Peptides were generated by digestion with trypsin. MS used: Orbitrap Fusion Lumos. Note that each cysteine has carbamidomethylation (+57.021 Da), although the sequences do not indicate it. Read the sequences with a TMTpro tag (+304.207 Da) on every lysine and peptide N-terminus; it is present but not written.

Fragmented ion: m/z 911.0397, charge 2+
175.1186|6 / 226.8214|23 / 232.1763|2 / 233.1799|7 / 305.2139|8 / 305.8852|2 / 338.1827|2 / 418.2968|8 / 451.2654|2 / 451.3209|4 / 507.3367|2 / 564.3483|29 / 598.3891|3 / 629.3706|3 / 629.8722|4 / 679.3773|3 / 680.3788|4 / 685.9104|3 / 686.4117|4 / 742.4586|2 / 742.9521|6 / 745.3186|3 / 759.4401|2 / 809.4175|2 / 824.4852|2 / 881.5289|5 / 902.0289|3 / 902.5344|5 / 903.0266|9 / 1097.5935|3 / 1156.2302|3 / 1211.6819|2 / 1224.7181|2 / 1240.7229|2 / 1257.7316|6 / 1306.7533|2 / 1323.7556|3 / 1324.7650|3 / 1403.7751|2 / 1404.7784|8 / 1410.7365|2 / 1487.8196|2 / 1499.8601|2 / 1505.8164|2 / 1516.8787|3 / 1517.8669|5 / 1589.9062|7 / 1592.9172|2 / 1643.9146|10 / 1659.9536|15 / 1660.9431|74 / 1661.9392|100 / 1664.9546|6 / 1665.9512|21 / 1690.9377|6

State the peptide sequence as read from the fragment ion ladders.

Converting the precursor at m/z 911.0397 (2+) to neutral mass gives 1820.065 Da.

y series read C-terminus first; origin at water plus a proton (19.018):
y1 175.1186: +156.1008 = R
y2 338.1827: +163.0641 = Y
y3 451.2654: +113.0827 = L/I
y4 564.3483: +113.0829 = L/I
y5 679.3773: +115.0290 = D
y7 1240.7229: +561.3456 = a gap that fits E + K(+304.21) (order open)
y8 1403.7751: +163.0522 = Y
Delta (MH+ - last y): 417.30 = L/I with the terminal +304.21

The b-ion series, read from the N-terminus, with a start of 1.007 (one proton):
b1 418.2968: +417.2895 = L/I with the terminal +304.21
b ion 1257.7316: +839.4348 = an unresolved gap

These singly charged ions give only part of the sequence: LY<561.3456>DLLYR. Leu and Ile weigh the same, so both are written L.

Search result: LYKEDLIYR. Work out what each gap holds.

K[+304.2071]E weighs 561.345, for the gap of 561.3456.
Peptide mass: 1820.069 Da (calculated).

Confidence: 99%
Fragment ions: y1 (175.1186), y2 (338.1827), y3 (451.2654), y4 (564.3483), y5 (679.3773), y7 (1240.7229), y8 (1403.7751), b1 (418.2968), b5 (1257.7316), b5++ (629.3706), b6++ (685.9104), b7++ (742.4586), parent-H2O++ (902.0289), parent-NH3++ (902.5344), tag ion (305.2139), b5++ iso1 (629.8722), b6++ iso1 (686.4117)